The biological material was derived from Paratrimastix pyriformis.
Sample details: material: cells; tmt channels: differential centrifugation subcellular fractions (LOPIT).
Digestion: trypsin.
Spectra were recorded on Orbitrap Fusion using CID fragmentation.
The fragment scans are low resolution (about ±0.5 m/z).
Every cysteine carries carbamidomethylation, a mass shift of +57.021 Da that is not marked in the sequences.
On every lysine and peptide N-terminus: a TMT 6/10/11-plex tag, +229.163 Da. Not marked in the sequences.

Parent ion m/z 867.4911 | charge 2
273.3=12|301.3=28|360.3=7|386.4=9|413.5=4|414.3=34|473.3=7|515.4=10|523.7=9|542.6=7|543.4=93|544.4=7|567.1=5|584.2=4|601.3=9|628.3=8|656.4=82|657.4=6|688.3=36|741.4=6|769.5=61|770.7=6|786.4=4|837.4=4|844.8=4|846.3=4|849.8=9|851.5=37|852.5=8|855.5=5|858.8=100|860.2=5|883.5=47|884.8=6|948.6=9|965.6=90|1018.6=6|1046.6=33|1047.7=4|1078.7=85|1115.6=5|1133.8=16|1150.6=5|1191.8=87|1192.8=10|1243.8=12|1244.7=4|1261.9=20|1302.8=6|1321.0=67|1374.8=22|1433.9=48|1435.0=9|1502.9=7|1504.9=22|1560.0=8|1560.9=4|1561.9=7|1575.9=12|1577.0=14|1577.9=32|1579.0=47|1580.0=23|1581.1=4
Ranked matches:
- ALELLNYSQIQGR - 99%
Formula: C74[13C]4H129N20[15N]O23; Share of listed intensity explained: 83%; Protein: Polyadenylate-binding protein (PAPYR_3454, A0ABQ8UML7); Taxon: Paratrimastix pyriformis; Neutral mass: 1732.968 Da; Order not fixed by the main ion series: none
What each peak is: 273.3 -> a(1), 301.3 -> b(1), 360.3 -> y(3), 386.4 -> a(2), 414.3 -> b(2), 473.3 -> y(4), 515.4 -> a(3), 543.4 -> b(3), 544.4 -> b(3)+i, 584.2 -> y(5)-17, 601.3 -> y(5), 628.3 -> a(4), 656.4 -> b(4), 657.4 -> b(4)+i, 688.3 -> y(6), 741.4 -> a(5), 769.5 -> b(5), 851.5 -> y(7), 852.5 -> y(7)+i, 855.5 -> a(6), 858.8 -> prec-18(2+), 883.5 -> b(6), 948.6 -> y(8)-17, 965.6 -> y(8), 1018.6 -> a(7), 1046.6 -> b(7), 1047.7 -> b(7)+i, 1078.7 -> y(9), 1115.6 -> b(8)-18, 1133.8 -> b(8), 1191.8 -> y(10), 1192.8 -> y(10)+i, 1243.8 -> b(9)-18, 1261.9 -> b(9), 1302.8 -> y(11)-18, 1321.0 -> y(11), 1374.8 -> b(10), 1433.9 -> y(12), 1435.0 -> y(12)+i, 1502.9 -> b(11), 1560.0 -> b(12), 1560.9 -> b(12)+i